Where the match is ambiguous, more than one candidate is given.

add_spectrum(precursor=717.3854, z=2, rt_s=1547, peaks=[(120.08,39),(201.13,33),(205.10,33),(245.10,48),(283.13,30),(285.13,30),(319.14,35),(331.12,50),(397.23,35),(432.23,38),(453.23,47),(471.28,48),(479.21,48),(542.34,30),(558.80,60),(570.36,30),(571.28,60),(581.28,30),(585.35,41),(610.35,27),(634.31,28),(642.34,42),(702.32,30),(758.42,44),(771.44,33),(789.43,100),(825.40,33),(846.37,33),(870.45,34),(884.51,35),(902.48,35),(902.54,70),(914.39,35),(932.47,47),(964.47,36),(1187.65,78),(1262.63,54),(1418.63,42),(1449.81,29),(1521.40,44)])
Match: FGNIKGATIVDALD (confidence 99%)
Modified residues: none | Chemical formula: C64H104N16O21 | Precursor mass error: +0.0 ppm | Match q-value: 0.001 | Source protein: Mannosyl-oligosaccharide 1,2-alpha-mannosidase IA (MAN1A1, P33908) | Precursor neutral mass: 1432.756 Da | Order taken from the database: F1-G2, K5-T8, V10-D11, L13-D14
Fragment ions: 120.08 = imm. F, 205.10 = b2+, 319.14 = b3+, 432.23 = b4+, 558.80 = b11++, 642.34 = b13-NH3++, 771.44 = b8-H2O+, 789.43 = b8+, 884.51 = b9-H2O+, 902.48 = b9+, 1187.65 = b12+

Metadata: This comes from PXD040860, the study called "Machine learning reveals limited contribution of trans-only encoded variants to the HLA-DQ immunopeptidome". This one is from Homo sapiens. Recorded for this sample: run type: fraction series; strain: IHW09013; material: HLA-homozygous B lymphoblastoid cells; medium: RPMI with 15% fetal bovine serum and sodium pyruvate; extract: HLA-DQ-bound peptides (SPVL3 antibody affinity eluate); fraction: RP-HPLC fraction 22. These peptides were analyzed without prior protease digestion. The measurements were made on TripleTOF 5600.